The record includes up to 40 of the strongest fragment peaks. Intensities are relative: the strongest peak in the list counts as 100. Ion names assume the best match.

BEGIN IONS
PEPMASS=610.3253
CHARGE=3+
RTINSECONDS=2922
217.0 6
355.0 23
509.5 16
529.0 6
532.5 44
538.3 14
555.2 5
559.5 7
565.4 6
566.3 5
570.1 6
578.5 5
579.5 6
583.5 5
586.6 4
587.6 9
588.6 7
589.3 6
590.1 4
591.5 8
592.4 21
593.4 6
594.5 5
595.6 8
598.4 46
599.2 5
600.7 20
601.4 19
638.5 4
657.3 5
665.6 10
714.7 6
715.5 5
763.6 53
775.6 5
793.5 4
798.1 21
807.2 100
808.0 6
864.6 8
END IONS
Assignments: y10^2 = 559.5 | y12^2 +VL = 665.6 | y14^2 +PV = 763.6 | y15^2 +S = 807.2 | y15^3 = 538.3 | y16^2 +D = 864.6 | b2 +TD = 217.0 | y15-18^2 = 798.1 | y15-18^3 = 532.5 | b8-18 = 793.5 | y14^3 or y9^2 = 509.5
Assignment: TDSPVVLVGNKLDESQK
Chance of being right: 50%
Competing matches: TDSPVVIVGNKLDESQK 50%

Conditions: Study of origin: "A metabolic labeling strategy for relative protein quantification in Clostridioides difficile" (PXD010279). Sampled organism(s): Clostridioides difficile 630. Experimental condition: strain: 630Δerm; material: cells; extract: cytosolic protein fraction; medium: brain heart infusion (BHI) complex medium; time: early stationary phase; internal standard: 15N-labelled cells grown on 15N-CDCM. The digest was prepared with trypsin. Acquisition details: instrument LTQ Orbitrap Velos, fragmentation CID. Fragment masses are of low resolution, good to about 0.5 m/z.